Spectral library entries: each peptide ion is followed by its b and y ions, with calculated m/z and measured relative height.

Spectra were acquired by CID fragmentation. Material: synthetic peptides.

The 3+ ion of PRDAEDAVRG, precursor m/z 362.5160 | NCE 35
285.138/999 b5^2;342.651/809 b6^2;331.209/639 y3;517.273/639 y5;402.246/390 y4;
569.268/250 b5;378.170/190 b7^2;494.744/160 y9^2;220.616/130 b4^2;259.140/130 y5^2;
440.225/130 b4;232.140/110 y2;369.188/100 b3;684.295/80 b6;201.627/60 y4^2;
185.098/40 b3^2;254.161/40 b2;323.661/20 y6^2;427.704/20 b8^2;646.315/20 y6;
755.332/20 b7

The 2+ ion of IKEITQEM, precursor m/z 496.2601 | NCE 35
585.361/999 b5;279.101/789 y2;713.419/779 b6;407.159/769 y3;242.186/20 b2;
371.229/20 b3;421.735/20 b7^2;439.718/20 y7^2;842.462/20 b7;357.213/10 b6^2

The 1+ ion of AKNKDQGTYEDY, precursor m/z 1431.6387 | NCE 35
1250.565/999 b11;1135.538/493 b10;1118.464/466 y9;1232.507/426 y10;1006.495/346 b9;
843.432/226 b8;875.342/226 y7;990.369/213 y8;685.363/173 b6;1360.602/146 y11;
557.304/93 b5;442.277/53 b4;742.384/53 b7;589.214/40 y4;747.283/40 y6

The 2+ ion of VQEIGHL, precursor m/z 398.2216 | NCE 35
568.309/999 y5;228.134/470 b2;348.687/180 y6^2;439.266/160 y4;357.177/120 b3;
326.182/100 y3;332.674/80 b6^2;696.367/60 y6;470.261/30 b4;269.161/20 y2;
284.658/20 y5^2;664.341/20 b6

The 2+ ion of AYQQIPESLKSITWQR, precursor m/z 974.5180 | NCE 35
1344.727/999 y11;790.421/120 y6;604.309/90 b5;918.516/80 y7;491.225/70 b4;
590.305/70 y4;1118.632/70 y9;672.867/60 y11^2;857.468/50 y14^2;1457.811/50 y12;
729.409/40 y12^2;793.438/40 y13^2;887.462/40 b15^2;938.999/40 y15^2;1030.520/40 b9;
363.166/30 b3;1031.600/30 y8;489.257/20 y3;679.869/20 b12^2;703.389/20 y5;
830.404/20 b7;1358.731/20 b12;1585.870/20 y13;917.436/10 b8;1158.615/10 b10;
1245.647/10 b11;1247.674/10 y10;1645.858/10 b14

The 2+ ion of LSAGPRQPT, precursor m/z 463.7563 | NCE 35
363.698/999 y7^2;655.352/569 y6;598.331/559 y5;710.394/500 b7;726.389/470 y7;
404.227/420 b8^2;217.118/300 y2;329.182/210 b4;201.123/190 b2;407.214/140 y8^2;
813.421/110 y8;328.180/100 y6^2;299.669/90 y5^2;582.336/70 b6;272.160/40 b3;
355.701/40 b7^2;345.177/30 y3;426.235/20 b5;501.278/20 y4;291.672/10 b6^2

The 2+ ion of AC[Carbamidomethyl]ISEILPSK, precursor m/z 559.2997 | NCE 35
331.198/999 y3;773.440/789 y7;886.524/789 y8;787.402/659 b7;444.282/470 y4;
232.075/340 b2;674.318/300 b6;345.159/210 b3;686.408/130 y6;523.781/90 y9^2;
432.191/70 b4;971.487/50 b9;343.708/30 y6^2;234.145/20 y2;443.766/20 y8^2;
884.455/20 b8

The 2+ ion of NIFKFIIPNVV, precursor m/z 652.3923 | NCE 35
876.534/999 b7;593.853/769 b10^2;428.250/749 y4;763.450/290 b6;541.334/280 y5;
1076.650/140 y9;544.319/60 b9^2;228.134/30 b2;538.829/30 y9^2;595.371/30 y10^2;
929.582/30 y8;1087.630/30 b9;375.203/20 b3;503.298/20 b4;801.487/20 y7

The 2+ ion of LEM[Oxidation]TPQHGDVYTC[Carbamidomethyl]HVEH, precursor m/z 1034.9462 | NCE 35
957.411/999 b16^2;892.890/290 b15^2;1216.505/260 y10;840.365/210 y14^2;782.325/170 y6;
789.841/170 y13^2;913.883/170 y15^2;843.356/160 b14^2;945.388/160 y7;1287.567/150 b11;
853.387/140 b7;1578.675/140 y13;1784.773/120 b15;1124.504/110 b10;1044.457/100 y8;
1025.436/80 b9;1353.564/70 y11;521.247/60 y4;384.188/40 y3;1548.646/40 b13;
1685.705/40 b14;491.217/30 b4;681.277/30 y5;978.404/30 y16^2;1159.484/30 y9;
741.315/20 y12^2;774.827/20 b13^2;910.409/20 b8;1679.723/20 y14;1913.816/20 b16

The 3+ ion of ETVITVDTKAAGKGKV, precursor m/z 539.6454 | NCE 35
587.843/999 y12^2;644.385/549 y13^2;693.919/290 y14^2;750.425/230 b15^2;487.785/190 y10^2;
488.319/190 y5;431.298/90 y4;630.393/60 y7;529.790/50 b10^2;559.356/40 y6;
315.700/20 y7^2;537.319/20 y11^2;231.098/10 b2;303.203/10 y3;330.166/10 b3;
379.748/10 y8^2;443.250/10 b4;494.271/10 b9^2;643.366/10 b6;686.378/10 b14^2;
744.443/10 y15^2;758.488/10 y8

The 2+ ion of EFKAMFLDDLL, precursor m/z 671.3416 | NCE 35
605.794/999 b10^2;1097.497/960 b9;735.392/818 y6;607.291/661 b5;588.324/545 y5;
867.443/545 b7;475.240/402 y4;549.252/402 b9^2;982.470/324 b8;754.359/311 b6;
1210.581/260 b10;937.470/246 y8;1065.565/169 y9;245.186/156 y2;866.433/156 y7;
476.250/143 b4;405.213/130 b3;533.286/91 y9^2;360.213/78 y3;491.739/78 b8^2;
277.118/39 b2;377.683/39 b6^2;1212.633/13 y10